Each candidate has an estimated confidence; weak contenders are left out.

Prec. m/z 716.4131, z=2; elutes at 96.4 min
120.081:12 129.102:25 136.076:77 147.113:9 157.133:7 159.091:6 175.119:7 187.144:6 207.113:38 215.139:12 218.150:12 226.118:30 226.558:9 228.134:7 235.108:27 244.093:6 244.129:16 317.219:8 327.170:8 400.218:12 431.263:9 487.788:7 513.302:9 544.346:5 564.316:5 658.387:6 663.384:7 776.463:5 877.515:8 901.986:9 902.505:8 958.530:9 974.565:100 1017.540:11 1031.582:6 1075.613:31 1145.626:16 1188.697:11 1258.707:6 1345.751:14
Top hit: GSVLTPTLVEIFR
Chance of being right: 0.99
Modified residues: none
Theoretical neutral mass: 1430.8133 Da
Precursor error: -1.2 ppm
Explained intensity: 39%
Protein: DNA-directed RNA polymerase subunit beta (rpoB, H9UF09)
Location: 253-265
Protein's organism: Fervidobacterium pennivorans
Neutral mass: 1430.812 Da
Stretches of unproven order: G1-V3, E10-F12
Peak labels:
120.081 → F immonium
175.119 → y1
226.118 → b3-H2O
244.129 → b3
487.788 → y8^2
564.316 → y4
663.384 → y5
776.463 → y6
877.515 → y7
974.565 → y8
1075.613 → y9
1188.697 → y10
Probably mixed in: YALDQTISIKDMIQQAIAK, charge 3, m/z 717.39; its peaks: y1 147.113, y2 218.150, b2 235.108, y6 658.387, y9 1017.540, y10 1145.626, y12 1345.751

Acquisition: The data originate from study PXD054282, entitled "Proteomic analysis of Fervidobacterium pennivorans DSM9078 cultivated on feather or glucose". Sampled organism(s): Fervidobacterium pennivorans DSM 9078. Experimental condition: strain: DSM 9078; genome: CP003260. Digestion protease: trypsin. Instrument: Orbitrap Exploris 480.